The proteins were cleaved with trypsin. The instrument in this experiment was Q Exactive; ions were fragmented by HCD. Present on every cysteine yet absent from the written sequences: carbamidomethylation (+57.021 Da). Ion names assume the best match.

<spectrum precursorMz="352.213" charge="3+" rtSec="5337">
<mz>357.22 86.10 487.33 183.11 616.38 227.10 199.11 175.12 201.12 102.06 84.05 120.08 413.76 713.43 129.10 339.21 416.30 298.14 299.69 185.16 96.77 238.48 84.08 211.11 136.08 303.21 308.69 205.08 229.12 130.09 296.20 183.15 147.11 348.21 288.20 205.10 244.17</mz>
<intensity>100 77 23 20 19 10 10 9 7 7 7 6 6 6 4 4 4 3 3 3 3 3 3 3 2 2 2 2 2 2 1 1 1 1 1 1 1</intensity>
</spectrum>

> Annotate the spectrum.
y_1 +R	175.12
y_2 +K	303.21
y_3 +L	416.30
y_4 +A	487.33
y_4^2	244.17
y_5 +E	616.38
y_5^2	308.69
y_6 +P	713.43
y_6^2	357.22
y_6^3	238.48
y_7^2 +I	413.76
b_2 +EV	229.12
y_5-H2O^2	299.69
y_6-H2O^2	348.21
b_2-H2O	211.11
a_1	102.06
a_2	201.12
internal PE-CO	199.11
internal PE	227.10
internal PEA	298.14
imm(E-H2O)	84.05
imm(K-NH3)	84.08
imm(L/I)	86.10

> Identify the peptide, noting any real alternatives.
  EVIPEALKR [almost certain, 99%]